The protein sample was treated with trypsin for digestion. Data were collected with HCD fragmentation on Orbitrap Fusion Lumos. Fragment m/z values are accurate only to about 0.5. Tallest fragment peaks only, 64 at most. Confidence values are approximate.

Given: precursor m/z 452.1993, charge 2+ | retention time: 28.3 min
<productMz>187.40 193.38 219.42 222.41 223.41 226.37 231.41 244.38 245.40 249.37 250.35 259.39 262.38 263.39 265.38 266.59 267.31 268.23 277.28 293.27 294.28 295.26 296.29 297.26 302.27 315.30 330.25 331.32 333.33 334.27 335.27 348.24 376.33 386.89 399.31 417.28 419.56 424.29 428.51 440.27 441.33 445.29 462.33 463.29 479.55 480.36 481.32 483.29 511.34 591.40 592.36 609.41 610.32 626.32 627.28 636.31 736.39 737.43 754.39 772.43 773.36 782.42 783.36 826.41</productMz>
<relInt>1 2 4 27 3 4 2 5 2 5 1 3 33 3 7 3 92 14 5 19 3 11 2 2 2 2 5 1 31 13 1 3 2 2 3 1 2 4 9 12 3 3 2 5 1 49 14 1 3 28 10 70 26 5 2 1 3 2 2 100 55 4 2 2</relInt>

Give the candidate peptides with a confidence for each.
1. MYEFADK - 98%

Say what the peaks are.
y2 = 262.38, y3 = 333.33, y4 = 480.36, y5 = 609.41, y6 = 772.43, b2 = 295.26, b3 = 424.29, y3-H2O = 315.30, y4-NH3 = 463.29, y5-H2O = 591.40, b2-H2O = 277.28, a2 = 267.31, y4 13C = 481.32, y5 13C = 610.32, y6 13C = 773.36

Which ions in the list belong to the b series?
b2 and b3.